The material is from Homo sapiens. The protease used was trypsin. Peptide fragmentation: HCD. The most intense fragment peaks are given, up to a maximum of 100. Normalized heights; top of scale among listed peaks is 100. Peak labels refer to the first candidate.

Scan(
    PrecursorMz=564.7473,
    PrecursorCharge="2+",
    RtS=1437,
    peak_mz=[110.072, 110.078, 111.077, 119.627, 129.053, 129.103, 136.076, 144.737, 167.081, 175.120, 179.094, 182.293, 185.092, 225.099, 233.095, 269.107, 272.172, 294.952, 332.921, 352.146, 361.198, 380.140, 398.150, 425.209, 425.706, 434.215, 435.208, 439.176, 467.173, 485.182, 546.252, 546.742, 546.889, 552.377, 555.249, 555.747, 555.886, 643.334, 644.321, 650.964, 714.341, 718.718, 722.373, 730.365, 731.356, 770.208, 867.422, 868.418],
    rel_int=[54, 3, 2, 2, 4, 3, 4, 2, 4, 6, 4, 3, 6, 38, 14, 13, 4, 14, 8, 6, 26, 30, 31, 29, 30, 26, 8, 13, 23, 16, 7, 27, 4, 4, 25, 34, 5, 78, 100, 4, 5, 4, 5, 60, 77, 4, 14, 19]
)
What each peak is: y1 +R (175.120), y2 +W (361.198), y5 +PGQ (643.334), y6 +S (730.365), y7 +H (867.422), y7++ (434.215), b3 +EMH (398.150), b4 +S (485.182), y7-H2O++ (425.209), y7-NH3++ (425.706), b3-H2O (380.140), b4-H2O (467.173), a2 (233.095), precursor-H2O++ (555.249), precursor-NH3++ (555.747), internal SP-H2O (167.081), internal SP (185.092), internal HS (225.099), internal MH (269.107), imm. H (110.072), imm. H isotope (111.077), y7 isotope (868.418)
Best candidate: EMHSPGQWR at M+1
Chance of being right: 0.80
Other candidates: EMHSPGQ[Deamidated]WR 0.10
The extra dalton could be deamidation or an isotope peak.